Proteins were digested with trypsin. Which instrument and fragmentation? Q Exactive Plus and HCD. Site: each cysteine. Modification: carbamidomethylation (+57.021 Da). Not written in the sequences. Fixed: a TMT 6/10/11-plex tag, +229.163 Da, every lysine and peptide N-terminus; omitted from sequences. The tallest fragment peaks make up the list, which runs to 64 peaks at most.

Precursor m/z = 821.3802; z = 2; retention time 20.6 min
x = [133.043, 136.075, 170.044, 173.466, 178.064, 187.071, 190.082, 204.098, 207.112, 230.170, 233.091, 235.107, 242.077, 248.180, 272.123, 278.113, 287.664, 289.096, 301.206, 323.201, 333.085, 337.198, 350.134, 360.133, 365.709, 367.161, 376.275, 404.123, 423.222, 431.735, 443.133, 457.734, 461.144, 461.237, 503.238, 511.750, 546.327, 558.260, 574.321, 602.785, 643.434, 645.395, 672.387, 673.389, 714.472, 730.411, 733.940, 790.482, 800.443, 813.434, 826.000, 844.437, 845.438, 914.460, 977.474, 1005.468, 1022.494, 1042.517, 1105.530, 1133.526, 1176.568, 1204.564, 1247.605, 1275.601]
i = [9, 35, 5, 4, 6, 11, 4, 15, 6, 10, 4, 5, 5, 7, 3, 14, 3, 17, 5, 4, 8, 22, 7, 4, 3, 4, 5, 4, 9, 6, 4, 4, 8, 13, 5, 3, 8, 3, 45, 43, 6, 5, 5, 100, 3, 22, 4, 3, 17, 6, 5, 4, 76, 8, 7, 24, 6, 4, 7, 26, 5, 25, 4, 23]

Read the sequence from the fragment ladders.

Given a precursor m/z of 821.3802 and a charge of 2+, the neutral mass equals 1640.746 Da.

Here is the b series, read from the N-terminus and starting from a proton (1.007):
b1 301.206: +300.199 = A with the terminal +229.16
b2 461.237: +160.031 = C(+57.02)
b3 574.321: +113.084 = L/I
b4 673.389: +99.068 = V
b5 730.411: +57.022 = G
b6 845.438: +115.027 = D
b7 1005.468: +160.030 = C(+57.02)
b8 1133.526: +128.058 = Q
b9 1204.564: +71.038 = A
b10 1275.601: +71.037 = A
What remains between the final b ion and the whole peptide (MH+, less water)? 348.14 = an unassigned stretch

Sequence with mass gaps: ACLVGDCQAA<348.14>. I and L are not distinguished.

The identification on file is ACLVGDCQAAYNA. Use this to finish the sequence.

348.14 = YNA (calculated 348.143)
The peptide's calculated mass is 1640.749 Da.

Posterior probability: 99%
Peak assignments: immonium C(cam) 133.043, immonium Y 136.075, y2-NH3 187.071, y2 204.098, int. AY-CO 207.112, cleaved tag 230.170, int. AY 235.107, int. VGD 272.123, int. YN 278.113, int. CQ 289.096, b1 301.206, int. GDC 333.085, y3-NH3 350.134, int. CQA 360.133, y3 367.161, int. DCQ 404.123, int. GDCQ 461.144, b2 461.237, a3 546.327, b3 574.321, a4 645.395, b4 673.389, b5 730.411, b6 845.438, a7 977.474, b7 1005.468, a8 1105.530, b8 1133.526, a9 1176.568, b9 1204.564, a10 1247.605, b10 1275.601